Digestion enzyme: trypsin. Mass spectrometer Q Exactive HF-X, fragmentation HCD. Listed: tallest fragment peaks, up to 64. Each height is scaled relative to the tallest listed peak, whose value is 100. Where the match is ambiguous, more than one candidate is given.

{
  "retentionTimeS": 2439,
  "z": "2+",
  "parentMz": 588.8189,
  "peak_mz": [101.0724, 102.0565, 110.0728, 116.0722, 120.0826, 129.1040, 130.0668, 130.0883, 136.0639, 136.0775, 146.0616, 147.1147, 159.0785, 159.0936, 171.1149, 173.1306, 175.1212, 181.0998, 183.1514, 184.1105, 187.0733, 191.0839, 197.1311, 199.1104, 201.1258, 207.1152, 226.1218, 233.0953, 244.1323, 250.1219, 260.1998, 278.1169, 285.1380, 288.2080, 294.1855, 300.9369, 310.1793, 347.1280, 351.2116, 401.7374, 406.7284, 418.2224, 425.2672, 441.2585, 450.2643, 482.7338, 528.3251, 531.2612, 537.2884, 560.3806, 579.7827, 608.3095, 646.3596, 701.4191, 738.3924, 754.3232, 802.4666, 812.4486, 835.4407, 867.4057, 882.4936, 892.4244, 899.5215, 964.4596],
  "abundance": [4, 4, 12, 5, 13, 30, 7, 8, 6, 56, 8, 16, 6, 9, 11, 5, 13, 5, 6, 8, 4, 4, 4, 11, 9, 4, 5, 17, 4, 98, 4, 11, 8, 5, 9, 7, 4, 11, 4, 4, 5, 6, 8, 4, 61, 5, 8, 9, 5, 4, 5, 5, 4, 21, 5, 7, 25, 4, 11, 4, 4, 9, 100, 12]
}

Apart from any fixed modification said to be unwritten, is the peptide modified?
No.

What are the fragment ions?
ion	m/z
y1 +R	175.1212
y2 +L	288.2080
y3 +H	425.2672
y5 +IY	701.4191
y5^2	351.2116
y6 +T	802.4666
y6^2	401.7374
y7 +P	899.5215
y7^2	450.2643
b2 +NY	278.1169
y7-17	882.4936
y7-18^2	441.2585
a2	250.1219
internal PT-28	171.1149
internal PT-18	181.0998
internal PT	199.1104
Imm-H	110.0728
Imm-Y	136.0775

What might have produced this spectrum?
* NYPTIYHLR (almost certain, 99%)

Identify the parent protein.
CRISPR-associated endonuclease Cas9 (cas9, A0ABS7V639, Leuconostoc gelidum), residues 124 to 132 (not unique: other genes encoding it, 1).

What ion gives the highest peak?
The peak at m/z 899.5215 is assigned to y7, which represents the last 7 residues (PTIYHLR), charge 1+.